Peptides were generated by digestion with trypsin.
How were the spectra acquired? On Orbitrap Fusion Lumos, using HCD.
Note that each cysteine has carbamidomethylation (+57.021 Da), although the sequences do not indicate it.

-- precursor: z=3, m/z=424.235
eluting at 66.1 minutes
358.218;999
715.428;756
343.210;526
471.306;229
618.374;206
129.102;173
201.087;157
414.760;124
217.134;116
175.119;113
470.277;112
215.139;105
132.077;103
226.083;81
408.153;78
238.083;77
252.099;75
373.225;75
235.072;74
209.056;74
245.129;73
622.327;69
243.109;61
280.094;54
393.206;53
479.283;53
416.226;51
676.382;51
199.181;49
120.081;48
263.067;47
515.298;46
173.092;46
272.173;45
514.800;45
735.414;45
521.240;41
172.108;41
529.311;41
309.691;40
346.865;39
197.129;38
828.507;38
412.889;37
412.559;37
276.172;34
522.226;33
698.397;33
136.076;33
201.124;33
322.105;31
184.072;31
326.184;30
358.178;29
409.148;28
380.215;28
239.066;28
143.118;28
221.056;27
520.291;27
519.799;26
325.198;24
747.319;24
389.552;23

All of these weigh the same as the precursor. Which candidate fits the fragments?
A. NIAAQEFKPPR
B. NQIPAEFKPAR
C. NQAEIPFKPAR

NQAEIPFKPAR, option C. Compare the matched b and y ions: 2 for A, 8 for B and 13 for C.

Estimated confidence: confident, 99%
Peak assignments:
imm(F) 120.081
y_3^2+ 172.108
internal AE-CO 173.092
y_1 175.119
internal AE 201.087
internal PF-CO 217.134
b_2-NH3 226.083
b_2 243.109
internal PF 245.129
internal FK 276.172
y_5^2+ 309.691
y_3-H2O 325.198
y_3-NH3 326.184
y_3 343.210
y_6^2+ 358.218
internal PFK 373.225
y_7^2+ 414.760
y_8-H2O^2+ 470.277
y_4 471.306
y_8^2+ 479.283
y_9^2+ 514.800
y_9^2+ 13C 515.298
y_5 618.374
y_6-NH3 698.397
y_6 715.428
y_7 828.507